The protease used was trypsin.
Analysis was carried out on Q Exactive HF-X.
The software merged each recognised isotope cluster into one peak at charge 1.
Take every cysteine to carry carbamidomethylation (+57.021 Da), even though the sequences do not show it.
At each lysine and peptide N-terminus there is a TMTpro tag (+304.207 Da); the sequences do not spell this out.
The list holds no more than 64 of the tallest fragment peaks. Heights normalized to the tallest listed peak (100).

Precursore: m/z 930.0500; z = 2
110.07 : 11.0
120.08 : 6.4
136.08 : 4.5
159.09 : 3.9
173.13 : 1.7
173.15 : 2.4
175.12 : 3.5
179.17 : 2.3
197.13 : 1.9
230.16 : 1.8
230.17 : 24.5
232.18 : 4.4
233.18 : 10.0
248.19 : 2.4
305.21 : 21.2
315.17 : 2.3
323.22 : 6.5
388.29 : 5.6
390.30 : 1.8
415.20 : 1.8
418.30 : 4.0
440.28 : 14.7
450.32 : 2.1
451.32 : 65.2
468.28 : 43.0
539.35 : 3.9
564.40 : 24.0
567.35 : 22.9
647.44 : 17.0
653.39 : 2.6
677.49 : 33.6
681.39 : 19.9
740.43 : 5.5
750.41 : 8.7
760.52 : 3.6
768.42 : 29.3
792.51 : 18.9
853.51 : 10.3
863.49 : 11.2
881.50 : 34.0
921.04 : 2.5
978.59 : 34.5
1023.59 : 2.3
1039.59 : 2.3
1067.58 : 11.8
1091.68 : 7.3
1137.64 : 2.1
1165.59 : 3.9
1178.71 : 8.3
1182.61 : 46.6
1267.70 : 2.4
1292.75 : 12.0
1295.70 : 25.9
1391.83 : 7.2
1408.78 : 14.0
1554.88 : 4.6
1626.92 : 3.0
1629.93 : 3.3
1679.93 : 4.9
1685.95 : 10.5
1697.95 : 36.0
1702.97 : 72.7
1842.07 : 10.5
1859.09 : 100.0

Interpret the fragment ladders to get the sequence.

Converting the precursor at m/z 930.0500 (2+) to neutral mass gives 1858.085 Da.

y series, reading in from the C-terminus, initial value water plus a proton (19.018):
y1 451.32: +432.30 = K(+304.21)
y2 564.40: +113.08 = L/I
y3 677.49: +113.09 = L/I
y4 792.51: +115.02 = D
y5 978.59: +186.08 = W
y6 1091.68: +113.09 = L/I
y7 1178.71: +87.03 = S
y8 1292.75: +114.04 = N
y9 1391.83: +99.08 = V
Whole peptide (MH+) minus the last y ion: 467.26 = Y with the terminal +304.21

b ions read from the N-terminal end; the starting point is a proton (1.007):
b1 468.28: +467.27 = Y with the terminal +304.21
b2 567.35: +99.07 = V
b3 681.39: +114.04 = N
b4 768.42: +87.03 = S
b5 881.50: +113.08 = L/I
b6 1067.58: +186.08 = W
b7 1182.61: +115.03 = D
b8 1295.70: +113.09 = L/I
b9 1408.78: +113.08 = L/I
From the final b ion to the full peptide (MH+, water subtracted): 432.30 = K(+304.21)

Sequence matched: YVNSIWDLLK (theoretical mass 1858.085 Da). The masses do not tell L from I, so that choice is not read from the ladders.

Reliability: very high, 99%
Assigned peaks: 136.08 (imm Y); 159.09 (imm W); 305.21 (intact tag); 315.17 (int(NSI)); 415.20 (int(IWD)); 440.28 (a1); 451.32 (y1); 468.28 (b1); 539.35 (a2); 564.40 (y2); 567.35 (b2); 653.39 (a3); 677.49 (y3); 681.39 (b3); 740.43 (a4); 750.41 (b4-H2O); 768.42 (b4); 792.51 (y4); 853.51 (a5); 863.49 (b5-H2O); 881.50 (b5); 921.04 (p-H2O 2+); 978.59 (y5); 1039.59 (a6); 1067.58 (b6); 1091.68 (y6); 1165.59 (b7-NH3); 1178.71 (y7); 1182.61 (b7); 1267.70 (a8); 1292.75 (y8); 1295.70 (b8); 1391.83 (y9); 1408.78 (b9); 1859.09 (p)